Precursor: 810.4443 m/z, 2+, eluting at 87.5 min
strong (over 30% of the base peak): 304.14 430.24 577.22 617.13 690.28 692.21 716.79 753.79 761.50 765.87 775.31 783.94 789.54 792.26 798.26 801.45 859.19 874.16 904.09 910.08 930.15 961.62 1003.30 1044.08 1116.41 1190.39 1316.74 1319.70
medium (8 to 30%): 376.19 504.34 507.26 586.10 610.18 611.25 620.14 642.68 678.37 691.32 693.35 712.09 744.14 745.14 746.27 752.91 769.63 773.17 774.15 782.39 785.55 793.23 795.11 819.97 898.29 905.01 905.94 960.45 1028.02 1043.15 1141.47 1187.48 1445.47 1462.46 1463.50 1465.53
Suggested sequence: [TMT6plex]-AEFLALEIAEER (confidence 99%)
Elemental formula: C70[13C]4H119N16[15N]O23
Theoretical neutral mass: 1618.8769 Da
Error: -1.8 ppm
Source protein: Protocadherin Fat 4 (Fat4, Q2PZL6)
Organism: Mus musculus
Neutral mass: 1618.874 Da
Peaks accounted for:
y2: 304.14
b2 or y7^2: 430.24
y4: 504.34
b3: 577.22
y5: 617.13
b4: 690.28
b4 isotope: 691.32
y6: 746.27
b5: 761.50
precursor-18^2: 801.45
y7: 859.19
y8: 930.15
b7: 1003.30
b8: 1116.41
b9: 1187.48
y10: 1190.39
b10: 1316.74
y11: 1319.70
b11: 1445.47

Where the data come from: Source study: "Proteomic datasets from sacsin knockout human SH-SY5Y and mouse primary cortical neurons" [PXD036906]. The material is from Mus musculus. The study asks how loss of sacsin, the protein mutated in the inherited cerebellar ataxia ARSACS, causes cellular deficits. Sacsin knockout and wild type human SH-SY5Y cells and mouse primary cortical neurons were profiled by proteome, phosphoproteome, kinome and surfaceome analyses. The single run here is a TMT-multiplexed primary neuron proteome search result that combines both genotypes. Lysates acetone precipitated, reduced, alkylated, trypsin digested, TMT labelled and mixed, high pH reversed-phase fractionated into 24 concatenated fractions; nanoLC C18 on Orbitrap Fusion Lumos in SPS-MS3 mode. Protease: trypsin. Fragmentation used: CID. Fragment masses are of low resolution, good to about 0.5 m/z.